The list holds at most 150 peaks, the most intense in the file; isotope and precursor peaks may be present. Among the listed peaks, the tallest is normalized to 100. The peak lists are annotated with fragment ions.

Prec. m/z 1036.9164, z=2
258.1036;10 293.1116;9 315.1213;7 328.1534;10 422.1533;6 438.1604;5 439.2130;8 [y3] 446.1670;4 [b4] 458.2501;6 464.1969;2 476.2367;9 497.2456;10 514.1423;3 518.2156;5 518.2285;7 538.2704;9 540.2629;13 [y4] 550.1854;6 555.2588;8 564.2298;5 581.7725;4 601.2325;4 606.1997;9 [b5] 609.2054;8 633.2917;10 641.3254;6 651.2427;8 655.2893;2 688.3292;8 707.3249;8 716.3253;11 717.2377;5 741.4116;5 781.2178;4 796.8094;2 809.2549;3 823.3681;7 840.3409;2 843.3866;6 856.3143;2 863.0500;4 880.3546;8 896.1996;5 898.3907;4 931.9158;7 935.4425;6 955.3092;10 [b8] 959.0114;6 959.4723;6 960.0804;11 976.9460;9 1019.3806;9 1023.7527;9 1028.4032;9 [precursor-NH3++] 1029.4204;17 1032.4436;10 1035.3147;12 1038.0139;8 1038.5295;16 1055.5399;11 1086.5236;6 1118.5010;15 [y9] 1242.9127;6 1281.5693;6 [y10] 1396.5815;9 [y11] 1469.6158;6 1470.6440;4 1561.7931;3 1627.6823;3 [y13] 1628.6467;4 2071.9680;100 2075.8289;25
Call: GQEMC(+57.02)ADYSENTFTEYK
Conf.: fairly high
Modifications: carbamidomethylation on C5
Chemical formula: C87H125N21O34S2
Intensity explained: 14%
Backbone bonds with an ion: 7 of 16
Observed mass: 2071.818 Da
Residues whose order the peaks leave open: G1-M4, S9-F13, E15-K17

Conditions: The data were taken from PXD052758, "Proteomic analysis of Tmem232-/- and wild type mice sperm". This one is from Mus musculus. Experimental condition: material: sperm from caudal epididymis; time: 8 weeks old; multiplexed genotypes: Tmem232 knockout and wild type. Proteolysis: trypsin. The spectra were recorded on timsTOF Pro. These are deconvoluted peaks, so an ion of higher charge, the precursor included, can appear at its 1+ m/z.